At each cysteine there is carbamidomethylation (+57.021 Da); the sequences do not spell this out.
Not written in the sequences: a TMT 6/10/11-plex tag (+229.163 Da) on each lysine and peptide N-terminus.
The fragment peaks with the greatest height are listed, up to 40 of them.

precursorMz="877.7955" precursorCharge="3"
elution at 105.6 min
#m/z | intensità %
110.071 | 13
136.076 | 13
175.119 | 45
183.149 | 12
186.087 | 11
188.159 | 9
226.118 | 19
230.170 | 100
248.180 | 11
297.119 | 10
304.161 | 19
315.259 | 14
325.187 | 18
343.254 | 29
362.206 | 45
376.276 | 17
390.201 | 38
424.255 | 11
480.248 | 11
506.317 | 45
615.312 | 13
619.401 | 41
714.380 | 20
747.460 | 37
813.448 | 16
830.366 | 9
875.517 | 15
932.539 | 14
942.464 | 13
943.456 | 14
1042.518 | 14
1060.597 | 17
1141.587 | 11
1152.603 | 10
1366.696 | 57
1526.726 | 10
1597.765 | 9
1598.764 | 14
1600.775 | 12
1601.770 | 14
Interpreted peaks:
- tag ion, 230.170
- y1, 175.119
- b2, 506.317
- b3, 619.401
- b4, 747.460
- b1, 343.254
- b7, 1060.597
- b5, 875.517
- b6, 932.539
- a1, 315.259
- immonium Y, 136.076
- y8-NH3, 942.464
- y8++, 480.248
- y10-NH3, 1152.603
Leading candidate: LYLQQGQLCEPLPSLDESRR (confidence 90%)
Mods: only the fixed ones
Error: -1.6 ppm
Share of listed intensity explained: 48%
Cleavages seen: 9 of 19
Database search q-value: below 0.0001
Taxon: Mus musculus
Another precursor seems to contribute: CPQVVISFYEER [z=2] - y2 304.161, b3 615.312, b4 714.380, b5 813.448, y6 830.366, y7 943.456, y8 1042.518, y9 1141.587, y11 1366.696

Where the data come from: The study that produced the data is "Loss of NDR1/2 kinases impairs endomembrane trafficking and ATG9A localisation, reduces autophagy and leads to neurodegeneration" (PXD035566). Taxon: Mus musculus. Sample conditions: strain: C57BL/6J background; material: hippocampus; time: postnatal day 20; extract: total proteome (phospho-enrichment flow-through), high-pH reversed-phase fraction; tmt mix: 5 control and 5 Ndr1/2 double knockout hippocampi; fraction: high-pH fraction 4. Proteins were subjected to digestion with trypsin. Which instrument and fragmentation? Orbitrap Eclipse and HCD.